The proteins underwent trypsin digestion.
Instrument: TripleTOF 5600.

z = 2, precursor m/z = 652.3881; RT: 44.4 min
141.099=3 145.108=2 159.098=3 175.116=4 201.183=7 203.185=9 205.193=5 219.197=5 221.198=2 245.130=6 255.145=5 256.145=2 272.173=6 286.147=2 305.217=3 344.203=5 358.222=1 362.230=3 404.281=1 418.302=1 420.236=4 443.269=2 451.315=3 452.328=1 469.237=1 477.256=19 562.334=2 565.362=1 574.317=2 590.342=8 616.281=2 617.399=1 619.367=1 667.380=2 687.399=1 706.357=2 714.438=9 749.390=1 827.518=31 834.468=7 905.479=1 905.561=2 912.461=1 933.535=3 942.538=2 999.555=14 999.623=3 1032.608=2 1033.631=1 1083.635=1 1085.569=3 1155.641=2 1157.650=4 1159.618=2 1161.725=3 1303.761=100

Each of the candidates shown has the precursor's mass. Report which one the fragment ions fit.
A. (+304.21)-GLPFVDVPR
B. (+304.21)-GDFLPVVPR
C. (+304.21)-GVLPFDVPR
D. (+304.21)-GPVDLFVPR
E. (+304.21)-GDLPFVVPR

Selected: E, (+304.21)-GDLPFVVPR. b and y ions matched in the spectrum: 6 for A, 9 for B, 6 for C, 6 for D and 12 for E.

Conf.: firm, 99%
What each peak is:
- precursor, 1303.761
- y7, 827.518
- b2, 477.256
- y6, 714.438
- b3, 590.342
- b5, 834.468
- y2, 272.173
- y2-NH3, 255.145
- y1, 175.116
- b6, 933.535
- b1, 362.230
- y8, 942.538
- internal PFVV, 443.269
- b7, 1032.608
- b4, 687.399